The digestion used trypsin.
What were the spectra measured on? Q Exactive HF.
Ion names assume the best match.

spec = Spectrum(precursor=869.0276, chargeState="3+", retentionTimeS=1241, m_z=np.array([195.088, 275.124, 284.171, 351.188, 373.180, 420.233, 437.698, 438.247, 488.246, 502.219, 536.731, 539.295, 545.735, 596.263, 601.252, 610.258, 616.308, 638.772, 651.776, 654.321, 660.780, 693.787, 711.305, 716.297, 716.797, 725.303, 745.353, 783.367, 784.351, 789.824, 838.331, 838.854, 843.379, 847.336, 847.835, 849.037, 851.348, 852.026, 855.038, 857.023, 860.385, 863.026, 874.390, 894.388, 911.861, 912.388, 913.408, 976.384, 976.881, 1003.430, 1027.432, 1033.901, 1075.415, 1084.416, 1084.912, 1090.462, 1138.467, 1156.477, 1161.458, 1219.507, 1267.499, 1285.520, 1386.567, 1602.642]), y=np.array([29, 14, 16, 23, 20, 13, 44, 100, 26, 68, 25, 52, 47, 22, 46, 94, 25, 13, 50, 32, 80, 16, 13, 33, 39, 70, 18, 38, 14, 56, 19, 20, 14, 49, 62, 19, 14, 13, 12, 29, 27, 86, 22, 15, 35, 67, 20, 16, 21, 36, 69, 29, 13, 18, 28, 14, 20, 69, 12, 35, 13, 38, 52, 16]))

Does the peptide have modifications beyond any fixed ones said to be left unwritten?
No, none to report.

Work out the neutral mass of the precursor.
From (m/z − 1.00728) × 3 we get 2604.061 Da.

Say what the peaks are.
284.17: y_2
438.25: y_4
539.30: y_5
654.32: y_6
783.37: y_7
1027.43: y_9
1156.48: y_10
1285.52: y_11
1386.57: y_12
693.79: y_12++
1602.64: y_14
195.09: b_2
351.19: b_3
488.25: b_4
616.31: b_5
745.35: b_6
373.18: b_6++
874.39: b_7
437.70: b_7++
1003.43: b_8
502.22: b_8++
1090.46: b_9
545.74: b_9++
1219.51: b_10
610.26: b_10++
660.78: b_11++
725.30: b_12++
789.82: b_13++
847.34: b_14++
911.86: b_15++
976.38: b_16++
1033.90: b_17++
1084.42: b_18++
1161.46: b_20++
420.23: y_4-H2O
894.39: y_8-H2O
1138.47: y_10-H2O
1267.50: y_11-H2O
536.73: b_9-H2O++
601.25: b_10-H2O++
651.78: b_11-H2O++
716.30: b_12-H2O++
716.80: b_12-NH3++
838.33: b_14-H2O++
1075.42: b_18-H2O++
863.03: parent-H2O+++
847.84: b_14++ isotope
976.88: b_16++ isotope
1084.91: b_18++ isotope

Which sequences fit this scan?
1) GHRHQEEESETEEDEEDTPGHK (99%)

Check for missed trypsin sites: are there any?
1 in total, after R3.

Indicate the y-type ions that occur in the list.
y2, y4, y5, y6, y7, y9, y10, y11, y12 and y14.

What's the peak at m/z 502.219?
m/z 502.219 is b_8++: the first 8 residues (GHRHQEEE), charge 2+.